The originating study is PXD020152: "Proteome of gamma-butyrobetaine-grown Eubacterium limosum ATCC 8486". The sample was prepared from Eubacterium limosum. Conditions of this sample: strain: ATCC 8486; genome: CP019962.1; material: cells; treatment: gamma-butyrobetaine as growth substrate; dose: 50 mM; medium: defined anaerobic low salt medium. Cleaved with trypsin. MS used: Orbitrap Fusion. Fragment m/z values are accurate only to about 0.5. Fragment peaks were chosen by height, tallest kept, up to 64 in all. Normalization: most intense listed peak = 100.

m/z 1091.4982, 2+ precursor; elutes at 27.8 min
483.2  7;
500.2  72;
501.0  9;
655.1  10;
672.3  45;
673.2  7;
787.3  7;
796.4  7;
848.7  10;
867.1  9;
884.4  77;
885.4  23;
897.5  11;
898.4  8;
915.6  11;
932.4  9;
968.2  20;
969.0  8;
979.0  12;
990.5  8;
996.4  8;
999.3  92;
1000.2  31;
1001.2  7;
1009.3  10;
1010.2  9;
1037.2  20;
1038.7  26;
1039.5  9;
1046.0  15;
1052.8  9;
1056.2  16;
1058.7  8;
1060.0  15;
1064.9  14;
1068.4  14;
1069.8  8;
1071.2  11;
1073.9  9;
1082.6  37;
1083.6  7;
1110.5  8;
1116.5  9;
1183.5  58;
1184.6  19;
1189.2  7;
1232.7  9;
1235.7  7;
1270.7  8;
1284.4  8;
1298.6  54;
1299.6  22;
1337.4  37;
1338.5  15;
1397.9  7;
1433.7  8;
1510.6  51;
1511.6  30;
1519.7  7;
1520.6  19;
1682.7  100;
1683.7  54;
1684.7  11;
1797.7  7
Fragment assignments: y8 884.4; y9 +D 999.3; y12 +VAD 1284.4; y14 +II 1510.6; y16 +GD 1682.7; y17 +D 1797.7; b4 500.2; b6 +GD 672.3; b8 +II 898.4; b11 +VAD 1183.5; b12 +D 1298.6; b4-NH3 483.2; b6-NH3 655.1; a12 1270.7; prec-H2O^2 1082.6; b6+i 673.2; y8+i 885.4; y9+i 1000.2; b11+i 1184.6; b12+i 1299.6; y14+i 1511.6; y16+i 1683.7
Peptide: RVEDGDIIVADDNFGC[+57.0215]GSSR
Probability correct: 90%
Elemental formula: C88H140N28O35S | Precursor error: +2.8 ppm | Matched intensity: 63% | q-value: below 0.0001 | Precursor neutral mass: 2180.982 Da | Residues whose order the peaks leave open: R1-E3, G5-D6, V9-D11, N13-R20